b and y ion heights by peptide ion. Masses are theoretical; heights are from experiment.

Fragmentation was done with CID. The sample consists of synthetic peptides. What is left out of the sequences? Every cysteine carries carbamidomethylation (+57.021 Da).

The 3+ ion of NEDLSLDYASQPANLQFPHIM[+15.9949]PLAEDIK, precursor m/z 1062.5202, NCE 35
359.120 6 b3
472.204 6 b4
559.236 6 b5
640.339 17 y11++
672.320 6 b6
713.874 28 y12++
785.440 11 y7
787.347 11 b7
834.445 22 y14++
891.466 17 y15++
932.476 11 y8
950.410 11 b8
1021.447 28 b9
1039.541 22 y18++
1083.057 94 y19++
1108.479 11 b10
1118.575 89 y20++
1200.107 72 y21++
1201.060 56 b21++
1236.538 50 b11
1249.586 11 b22++
1257.620 100 y22++
1279.672 22 y11
1306.129 6 b23++
1314.162 50 y23++
1357.678 78 y24++
1414.220 17 y25++
1463.682 11 b26++
1471.734 22 y26++
1759.813 6 b16

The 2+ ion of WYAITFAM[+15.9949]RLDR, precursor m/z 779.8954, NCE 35
290.146 4 y2
350.150 25 b2
389.205 4 y6++
403.230 15 y3
421.187 43 b3
462.740 47 y7++
513.263 6 y8++
534.271 17 b4
559.331 11 y4
569.805 11 y9++
578.784 58 b9++
605.324 25 y10++
635.319 11 b5
686.856 8 y11++
692.840 8 b11++
706.366 9 y5
853.424 4 b7
924.472 8 y7
1000.460 4 b8
1025.520 6 y8
1138.604 4 y9
1156.561 9 b9
1209.641 6 y10
1269.645 6 b10
1384.672 100 b11

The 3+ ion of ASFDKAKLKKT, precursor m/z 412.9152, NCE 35
120.066 3 y1
159.076 11 b2
245.173 3 y4++
248.160 2 y2
344.739 4 y6++
374.703 2 b7++
376.255 2 y3
421.172 4 b4
431.245 1 b8++
466.300 15 y8++
489.340 7 y4
495.293 8 b9++
539.835 100 y9++
559.340 46 b10++
583.351 72 y10++
688.472 3 y6
748.399 2 b7

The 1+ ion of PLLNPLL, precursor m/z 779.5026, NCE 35
245.186 1 y2
324.228 8 b3
342.239 26 y3
438.271 100 b4
456.282 25 y4
535.324 12 b5
569.366 5 y5
648.408 41 b6
682.450 2 y6

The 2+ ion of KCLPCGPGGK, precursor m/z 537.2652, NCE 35
289.133 8 b2
336.660 3 y7++
358.208 6 y4
393.202 1 y8++
402.217 16 b3
415.230 13 y5
464.212 4 b9++
473.218 9 y9++
499.270 2 b4
575.261 5 y6
659.300 4 b5
672.313 100 y7
716.322 5 b6
785.397 39 y8
870.396 1 b8
927.418 7 b9
945.428 77 y9

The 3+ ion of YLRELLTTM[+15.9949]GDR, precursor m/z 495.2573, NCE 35
175.119 13 y1
298.129 47 y5++
338.195 13 b5++
347.167 60 y3
348.653 80 y6++
394.737 53 b6++
405.195 13 y7++
433.256 13 b3
445.261 47 b7++
562.298 13 b4
569.302 20 b9++
595.250 100 y5
597.813 7 b10++
604.309 47 y10++
655.326 7 b11++
660.851 7 y11++
675.382 27 b5
696.298 67 y6
788.466 53 b6
889.514 20 b7

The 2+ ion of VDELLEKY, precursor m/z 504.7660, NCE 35
182.081 66 y1
215.103 49 b2
276.655 2 y4++
310.176 45 y2
344.145 33 b3
397.718 10 y6++
414.229 24 b7++
439.219 78 y3
455.232 3 y7++
457.229 36 b4
552.303 91 y4
570.313 39 b5
665.387 47 y5
699.356 65 b6
794.429 83 y6
827.451 100 b7
909.456 23 y7